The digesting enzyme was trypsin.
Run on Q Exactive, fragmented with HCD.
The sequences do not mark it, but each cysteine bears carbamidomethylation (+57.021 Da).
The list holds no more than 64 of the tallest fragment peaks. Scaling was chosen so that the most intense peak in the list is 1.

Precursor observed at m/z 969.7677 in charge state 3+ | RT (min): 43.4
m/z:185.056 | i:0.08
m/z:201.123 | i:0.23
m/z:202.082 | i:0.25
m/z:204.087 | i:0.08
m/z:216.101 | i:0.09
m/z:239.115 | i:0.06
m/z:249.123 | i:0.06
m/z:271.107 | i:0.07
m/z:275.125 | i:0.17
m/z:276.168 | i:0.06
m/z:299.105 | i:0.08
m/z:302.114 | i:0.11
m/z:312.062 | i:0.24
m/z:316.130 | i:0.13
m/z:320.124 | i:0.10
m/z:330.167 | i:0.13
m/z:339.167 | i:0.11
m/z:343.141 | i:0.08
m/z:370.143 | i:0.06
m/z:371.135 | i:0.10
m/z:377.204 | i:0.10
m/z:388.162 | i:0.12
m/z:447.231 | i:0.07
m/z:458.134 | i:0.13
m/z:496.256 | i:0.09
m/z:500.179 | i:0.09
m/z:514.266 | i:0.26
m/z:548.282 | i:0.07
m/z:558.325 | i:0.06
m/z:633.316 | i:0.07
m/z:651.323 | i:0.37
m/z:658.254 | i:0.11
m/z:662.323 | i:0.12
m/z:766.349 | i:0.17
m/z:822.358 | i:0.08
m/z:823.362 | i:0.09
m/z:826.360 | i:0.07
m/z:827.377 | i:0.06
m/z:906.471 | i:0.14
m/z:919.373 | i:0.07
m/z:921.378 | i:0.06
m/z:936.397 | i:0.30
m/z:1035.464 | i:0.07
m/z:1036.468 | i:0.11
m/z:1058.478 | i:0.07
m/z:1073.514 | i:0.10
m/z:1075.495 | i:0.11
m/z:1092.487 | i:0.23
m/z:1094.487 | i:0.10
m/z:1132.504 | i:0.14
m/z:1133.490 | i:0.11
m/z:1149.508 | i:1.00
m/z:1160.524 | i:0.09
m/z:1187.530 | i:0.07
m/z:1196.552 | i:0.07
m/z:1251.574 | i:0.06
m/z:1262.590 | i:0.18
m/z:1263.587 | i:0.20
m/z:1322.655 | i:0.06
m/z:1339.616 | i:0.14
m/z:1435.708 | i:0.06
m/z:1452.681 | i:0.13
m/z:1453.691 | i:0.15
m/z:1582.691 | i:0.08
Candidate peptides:
#1 SNWEAGN(deam)TFTCSVLHEGLHN(deam)HHTEK (0.70)
#2 SNWEAGNTFTCSVLHEGLHN(deam)HHTEK as its M+1 isotope (0.05)
#3 something unlisted (0.25)
Observed mass: 2906.281 Da
Fragment annotation for the leading candidate: 185.056 is b2-NH3, 202.082 is b2, 249.123 is y4-NH3²⁺, 371.135 is b3-NH3, 377.204 is y3, 388.162 is b3, 496.256 is y4-H2O, 500.179 is b4-NH3, 514.266 is y4, 633.316 is y5-H2O, 651.323 is y5, 766.349 is y6, 1073.514 is y9, 1160.524 is y20²⁺, 1187.530 is y21-NH3²⁺, 1339.616 is y11